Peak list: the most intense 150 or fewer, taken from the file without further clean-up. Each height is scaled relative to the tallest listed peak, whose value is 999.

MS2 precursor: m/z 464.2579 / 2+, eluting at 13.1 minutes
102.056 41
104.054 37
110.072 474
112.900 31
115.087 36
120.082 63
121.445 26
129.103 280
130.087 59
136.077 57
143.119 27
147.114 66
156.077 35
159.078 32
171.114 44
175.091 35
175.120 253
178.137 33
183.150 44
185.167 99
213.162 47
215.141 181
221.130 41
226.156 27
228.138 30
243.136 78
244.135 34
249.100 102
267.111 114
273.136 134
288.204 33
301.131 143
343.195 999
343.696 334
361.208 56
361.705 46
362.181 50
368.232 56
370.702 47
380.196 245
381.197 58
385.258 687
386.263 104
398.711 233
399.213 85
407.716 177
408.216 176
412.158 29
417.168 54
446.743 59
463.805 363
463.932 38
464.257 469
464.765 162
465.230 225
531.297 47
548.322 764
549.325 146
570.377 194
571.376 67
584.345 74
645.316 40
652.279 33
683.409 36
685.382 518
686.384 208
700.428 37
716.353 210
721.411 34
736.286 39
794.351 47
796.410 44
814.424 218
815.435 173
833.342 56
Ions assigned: 175.12 is y1 +R, 288.20 is y2 +I, 385.26 is y3 +P, 548.32 is y4 +Y, 685.38 is y5 +H, 343.20 is y5^2+, 814.42 is y6 +E, 407.72 is y6^2+, 243.14 is b2 +IE, 380.20 is b3 +H, 368.23 is y3-NH3, 531.30 is y4-NH3, 796.41 is y6-H2O, 398.71 is y6-H2O^2+, 362.18 is b3-H2O, 215.14 is a2, 464.26 is prec^2+, 249.10 is internal EH-H2O, 267.11 is internal EH, 273.14 is internal HY-CO, 301.13 is internal HY, 102.06 is immonium E, 110.07 is immonium H, 136.08 is immonium Y, 343.70 is y5^2+ 13C, 381.20 is b3 13C, 386.26 is y3 13C, 399.21 is y6-H2O^2+ 13C, 408.22 is y6^2+ 13C, 549.33 is y4 13C, 686.38 is y5 13C
Matches:
1. IEHYPIR 99%
Elemental formula: C43H66N12O11 | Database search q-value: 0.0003 | Protein match: DNA gyrase subunit A (gyrA, A0A4P6HF42)

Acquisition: Conditions of this sample: material: cells; genotype: wild type; treatment: electron donor: ethanol; dose: 20 mM; medium: sulfate basal medium with cobalt and vitamin B12; time: mid-exponential phase. Proteins were subjected to digestion with trypsin. Mass spectrometer Orbitrap Exploris 480, fragmentation HCD.